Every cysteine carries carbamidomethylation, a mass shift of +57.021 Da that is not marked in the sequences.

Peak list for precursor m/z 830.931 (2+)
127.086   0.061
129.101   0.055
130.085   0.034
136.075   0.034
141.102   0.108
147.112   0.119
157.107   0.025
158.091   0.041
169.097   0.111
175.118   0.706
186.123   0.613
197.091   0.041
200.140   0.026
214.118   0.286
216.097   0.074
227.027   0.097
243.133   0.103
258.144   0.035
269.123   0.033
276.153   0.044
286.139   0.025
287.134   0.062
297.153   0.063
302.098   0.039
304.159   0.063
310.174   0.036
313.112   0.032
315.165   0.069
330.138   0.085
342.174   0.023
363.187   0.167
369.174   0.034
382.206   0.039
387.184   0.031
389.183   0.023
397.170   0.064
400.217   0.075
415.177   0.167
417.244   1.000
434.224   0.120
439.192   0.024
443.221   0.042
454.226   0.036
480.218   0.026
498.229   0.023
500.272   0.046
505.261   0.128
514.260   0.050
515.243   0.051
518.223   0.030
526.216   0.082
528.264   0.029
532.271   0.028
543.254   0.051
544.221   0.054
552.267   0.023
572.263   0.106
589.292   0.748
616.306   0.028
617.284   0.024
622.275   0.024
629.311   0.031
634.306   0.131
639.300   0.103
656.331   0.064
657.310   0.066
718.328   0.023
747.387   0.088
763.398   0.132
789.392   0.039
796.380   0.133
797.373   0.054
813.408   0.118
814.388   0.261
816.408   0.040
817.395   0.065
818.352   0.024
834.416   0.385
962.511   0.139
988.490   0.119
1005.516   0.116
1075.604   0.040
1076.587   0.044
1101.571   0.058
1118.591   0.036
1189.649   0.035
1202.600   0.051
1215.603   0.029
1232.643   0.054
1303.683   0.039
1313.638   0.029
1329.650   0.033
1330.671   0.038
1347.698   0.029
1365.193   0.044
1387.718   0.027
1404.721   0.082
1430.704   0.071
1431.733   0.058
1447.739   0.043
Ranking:
1) NVTNNLK(+43.01)SLEAASEK | 90%
Molecular formula: C68H117N21O27 | Calculated monoisotopic mass: 1659.8428 Da | Cleavages seen: 13 of 14 | Source protein: Tropomyosin alpha-4 chain (TPM4, P67936) | Measured neutral mass: 1659.847 Da
Assignments: 186.12 = a2 | 834.42 = y8 | 214.12 = b2 | 363.19 = y3 | 634.31 = y6 | 505.26 = y5 | 434.22 = y4 | 147.11 = y1 | 988.49 = y9-NH3 | 1005.52 = y9 | 639.30 = b6-NH3 | 747.39 = y7 | 330.14 = int(TNN) | 1430.70 = y13-NH3 | 315.17 = b3 | 817.40 = y8-NH3 | 656.33 = b6 | 297.15 = b3-H2O | 1101.57 = y10-NH3 | 129.10 = y1-H2O | 1232.64 = y11 | 543.25 = b5 | 276.15 = y2 | 1447.74 = y13 | 443.22 = int(TNNL) | 197.09 = b2-NH3 | 816.41 = y8-H2O | 1118.59 = y10 | 258.14 = y2-H2O | 130.09 = y1-NH3 | 1329.65 = y12-NH3 | 1215.60 = y11-NH3 | 342.17 = int(NNL)

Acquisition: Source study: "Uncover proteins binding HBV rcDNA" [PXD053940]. Sample species: Homo sapiens. Recorded for this sample: strain: HepG2-NTCP-K7; material: cell extract; time: 5 min; extract: streptavidin bead pull-down, urea elution. Proteolysis: trypsin. Data were collected with HCD fragmentation on Orbitrap Exploris 480.